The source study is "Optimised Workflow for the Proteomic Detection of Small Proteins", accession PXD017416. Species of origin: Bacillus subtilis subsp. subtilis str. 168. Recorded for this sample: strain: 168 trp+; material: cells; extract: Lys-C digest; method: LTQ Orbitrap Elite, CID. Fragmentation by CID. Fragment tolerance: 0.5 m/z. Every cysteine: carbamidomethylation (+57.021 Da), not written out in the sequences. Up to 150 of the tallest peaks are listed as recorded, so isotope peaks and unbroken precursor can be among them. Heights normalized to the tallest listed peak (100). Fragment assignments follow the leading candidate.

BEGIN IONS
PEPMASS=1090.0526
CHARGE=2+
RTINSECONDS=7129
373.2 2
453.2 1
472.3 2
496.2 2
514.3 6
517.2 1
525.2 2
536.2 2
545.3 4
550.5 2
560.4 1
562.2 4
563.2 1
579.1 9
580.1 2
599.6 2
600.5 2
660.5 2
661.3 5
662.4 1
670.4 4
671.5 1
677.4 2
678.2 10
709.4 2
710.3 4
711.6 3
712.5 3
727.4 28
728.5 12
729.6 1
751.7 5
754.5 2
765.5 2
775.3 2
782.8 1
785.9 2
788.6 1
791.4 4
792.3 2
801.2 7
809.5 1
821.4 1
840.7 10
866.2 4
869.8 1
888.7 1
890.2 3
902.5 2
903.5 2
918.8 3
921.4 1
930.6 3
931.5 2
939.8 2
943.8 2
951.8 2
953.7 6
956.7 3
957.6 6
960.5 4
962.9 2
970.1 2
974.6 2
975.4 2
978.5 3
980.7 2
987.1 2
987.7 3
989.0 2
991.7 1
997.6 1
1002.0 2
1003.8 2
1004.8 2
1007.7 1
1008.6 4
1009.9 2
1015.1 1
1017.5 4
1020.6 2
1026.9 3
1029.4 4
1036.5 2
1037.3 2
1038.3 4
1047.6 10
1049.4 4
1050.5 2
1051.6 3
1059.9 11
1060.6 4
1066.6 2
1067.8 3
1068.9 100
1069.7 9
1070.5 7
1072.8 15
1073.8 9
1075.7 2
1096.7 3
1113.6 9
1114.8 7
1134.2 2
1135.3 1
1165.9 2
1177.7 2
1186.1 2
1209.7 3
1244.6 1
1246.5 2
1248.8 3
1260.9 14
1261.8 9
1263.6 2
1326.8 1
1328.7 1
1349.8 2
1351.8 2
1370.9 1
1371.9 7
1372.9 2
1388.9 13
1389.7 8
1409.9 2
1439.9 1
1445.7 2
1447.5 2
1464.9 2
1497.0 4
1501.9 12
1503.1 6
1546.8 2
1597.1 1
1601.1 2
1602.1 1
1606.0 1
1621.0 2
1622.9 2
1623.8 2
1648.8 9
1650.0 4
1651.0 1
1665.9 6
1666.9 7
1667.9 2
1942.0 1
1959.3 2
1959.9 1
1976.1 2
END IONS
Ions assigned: 514.3 y(5)+ | 670.4 y(6)+ | 727.4 y(7)+ | 840.7 y(8)+ | 953.7 y(9)+ | 1113.6 y(10)+ | 1260.9 y(11)+ | 1388.9 y(12)+ | 1501.9 y(13)+ | 751.7 y(13)++ | 1601.1 y(14)+ | 801.2 y(14)++ | 987.1 y(17)++ | 579.1 b(4)+ | 678.2 b(5)+ | 791.4 b(6)+ | 1066.6 b(8)+ | 1665.9 b(13)+ | 1096.7 y(10)-NH3+ | 1371.9 y(12)-NH3+ | 562.2 b(4)-NH3+ | 661.3 b(5)-NH3+ | 1049.4 b(8)-NH3+ | 1209.7 b(9)-NH3+ | 1648.8 b(13)-NH3+ | 563.2 b(4)-NH3+ isotope | 580.1 b(4)+ isotope | 662.4 b(5)-NH3+ isotope | 671.5 y(6)+ isotope | 728.5 y(7)+ isotope | 792.3 b(6)+ isotope | 1050.5 b(8)-NH3+ isotope | 1114.8 y(10)+ isotope | 1261.8 y(11)+ isotope | 1372.9 y(12)-NH3+ isotope | 1389.7 y(12)+ isotope | 1503.1 y(13)+ isotope | 1602.1 y(14)+ isotope | 1650.0 b(13)-NH3+ isotope | 1666.9 b(13)+ isotope
Interpretation: [Carbamyl]-YNEEVIQFCLIGRPNVGK
Conf.: 0.55